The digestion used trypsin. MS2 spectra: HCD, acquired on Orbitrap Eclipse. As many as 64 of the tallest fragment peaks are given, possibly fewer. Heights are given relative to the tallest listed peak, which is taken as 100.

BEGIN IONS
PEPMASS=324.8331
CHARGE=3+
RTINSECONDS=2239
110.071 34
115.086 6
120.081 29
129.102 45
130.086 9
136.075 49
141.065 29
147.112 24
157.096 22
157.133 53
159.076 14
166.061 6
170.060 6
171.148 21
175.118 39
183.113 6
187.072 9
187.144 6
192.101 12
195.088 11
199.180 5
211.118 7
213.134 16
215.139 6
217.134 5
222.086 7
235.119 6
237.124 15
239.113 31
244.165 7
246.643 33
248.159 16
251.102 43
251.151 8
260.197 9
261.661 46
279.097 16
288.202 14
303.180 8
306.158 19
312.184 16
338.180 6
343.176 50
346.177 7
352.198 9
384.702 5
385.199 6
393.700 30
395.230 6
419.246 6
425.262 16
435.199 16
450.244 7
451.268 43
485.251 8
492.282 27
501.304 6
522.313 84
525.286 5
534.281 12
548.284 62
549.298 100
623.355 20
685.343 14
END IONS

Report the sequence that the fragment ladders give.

The precursor's neutral mass is 971.477 Da, given m/z 324.8331 and charge 3+.

y ladder from the C-terminus, baseline water + proton = 19.018:
y1 175.118: +156.100 = R
y2 288.202: +113.084 = L/I
y3 425.262: +137.060 = H
y4 522.313: +97.051 = P
y5 623.355: +101.042 = T
MH+ minus the last y ion: 349.13 = a gap that fits W + Y (order open)

Reading, N- to C-terminus: [349.13]TPHLR (unresolved stretches are given as masses). Leu and Ile weigh the same, so both are written L.

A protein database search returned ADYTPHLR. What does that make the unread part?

349.13 = ADY (calculated 349.127)
The peptide's calculated mass is 971.482 Da.

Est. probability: 0.99
Matched peaks: [(522.313, "y(4)"), (136.075, "immonium Y"), (261.661, "y(4)^2"), (175.118, "y(1)"), (110.071, "immonium H"), (623.355, "y(5)"), (425.262, "y(3)"), (213.134, "y(3)^2"), (312.184, "y(5)^2"), (288.202, "y(2)"), (159.076, "a(2)"), (187.072, "b(2)"), (303.180, "y(5)-H2O^2"), (385.199, "y(6)-NH3^2")]